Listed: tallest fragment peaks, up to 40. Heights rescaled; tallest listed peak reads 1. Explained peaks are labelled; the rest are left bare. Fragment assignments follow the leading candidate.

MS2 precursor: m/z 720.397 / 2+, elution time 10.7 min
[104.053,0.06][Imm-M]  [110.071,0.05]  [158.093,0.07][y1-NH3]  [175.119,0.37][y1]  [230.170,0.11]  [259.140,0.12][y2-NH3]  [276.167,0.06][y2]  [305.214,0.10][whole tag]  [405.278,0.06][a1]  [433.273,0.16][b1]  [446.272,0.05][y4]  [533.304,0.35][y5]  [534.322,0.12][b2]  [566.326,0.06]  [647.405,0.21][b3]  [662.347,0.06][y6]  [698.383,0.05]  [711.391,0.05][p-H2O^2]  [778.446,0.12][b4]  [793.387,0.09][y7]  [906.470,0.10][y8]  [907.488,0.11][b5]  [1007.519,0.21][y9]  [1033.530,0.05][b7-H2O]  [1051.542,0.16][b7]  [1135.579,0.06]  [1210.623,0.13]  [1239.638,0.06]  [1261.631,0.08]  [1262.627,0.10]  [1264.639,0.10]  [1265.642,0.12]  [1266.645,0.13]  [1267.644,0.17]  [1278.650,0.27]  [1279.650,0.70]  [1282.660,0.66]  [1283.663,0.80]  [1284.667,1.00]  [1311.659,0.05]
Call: (tmtpro)-QTLMESGITR
Reliability: almost certain
Could also be: none
Modifications: a TMTpro tag on the N-terminus
Formula: C54[13C]7H107N15[15N]2O20S
Bond coverage: 9 of 9
Protein match: Phosphoinositide 3-kinase regulatory subunit 4 (Pik3r4, Q8VD65)
Position in protein: 554-563
Measured neutral mass: 1438.779 Da

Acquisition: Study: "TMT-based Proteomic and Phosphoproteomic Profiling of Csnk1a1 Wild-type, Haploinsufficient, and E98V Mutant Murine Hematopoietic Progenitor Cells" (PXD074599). Sample: Mus musculus. Recorded for this sample: material: hematopoietic progenitor cells; extract: total proteome; mixed genotypes: Csnk1a1 wild type, heterozygous floxed, haploinsufficient, E98V mutant; fraction: 28. The digesting enzyme was trypsin. Recorded with HCD fragmentation (instrument: Orbitrap Exploris 480).